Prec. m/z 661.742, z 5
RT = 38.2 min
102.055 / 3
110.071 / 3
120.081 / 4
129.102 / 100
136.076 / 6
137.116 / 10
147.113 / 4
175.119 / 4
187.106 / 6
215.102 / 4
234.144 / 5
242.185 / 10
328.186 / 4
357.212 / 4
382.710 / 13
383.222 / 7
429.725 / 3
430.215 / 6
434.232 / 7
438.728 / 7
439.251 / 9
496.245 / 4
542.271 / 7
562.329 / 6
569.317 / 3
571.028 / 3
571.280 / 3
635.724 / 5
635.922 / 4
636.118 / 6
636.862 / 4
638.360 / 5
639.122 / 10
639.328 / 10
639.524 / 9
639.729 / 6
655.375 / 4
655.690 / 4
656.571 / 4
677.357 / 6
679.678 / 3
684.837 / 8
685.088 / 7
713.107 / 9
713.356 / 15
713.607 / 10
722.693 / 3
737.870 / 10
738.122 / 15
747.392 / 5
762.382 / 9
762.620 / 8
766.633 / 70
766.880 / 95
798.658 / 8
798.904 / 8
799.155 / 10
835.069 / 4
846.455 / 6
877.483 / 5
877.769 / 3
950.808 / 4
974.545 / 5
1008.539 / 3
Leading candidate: LKDVLLQVDDERRNAEQYKDQADKASTR
Assignment confidence: fairly high
PTMs: none
Backbone bonds with an ion: 11 of 27
Protein match: Myosin-9 (MYH9, P35579)
Protein positions: 1844-1871
Species: Homo sapiens
Identified fragments: 639.122 y27⁵⁺, 639.328 y27⁵⁺ 13C, 242.185 b2, 639.524 y27⁵⁺ 13C2, 439.251 b4-NH3, 434.232 y4, 438.728 y8²⁺, 639.729 y27⁵⁺ 13C3, 562.329 y5, 136.076 imm Y, 430.215 y8-NH3²⁺, 677.357 y6, 175.119 y1, 357.212 b3, 496.245 y9²⁺, 429.725 y8-H2O²⁺, 102.055 imm E, 722.693 y18³⁺, 679.678 y17³⁺

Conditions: Sample origin: Homo sapiens. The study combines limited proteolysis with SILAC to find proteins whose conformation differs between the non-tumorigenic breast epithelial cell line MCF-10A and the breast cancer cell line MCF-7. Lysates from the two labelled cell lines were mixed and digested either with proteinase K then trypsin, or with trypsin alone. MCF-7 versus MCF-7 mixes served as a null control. Experimental condition: material: cell lysate; method: SILAC, Q Exactive; silac pair: MCF-10A vs MCF-7. Protein digestion was performed with trypsin. Fragmentation: HCD.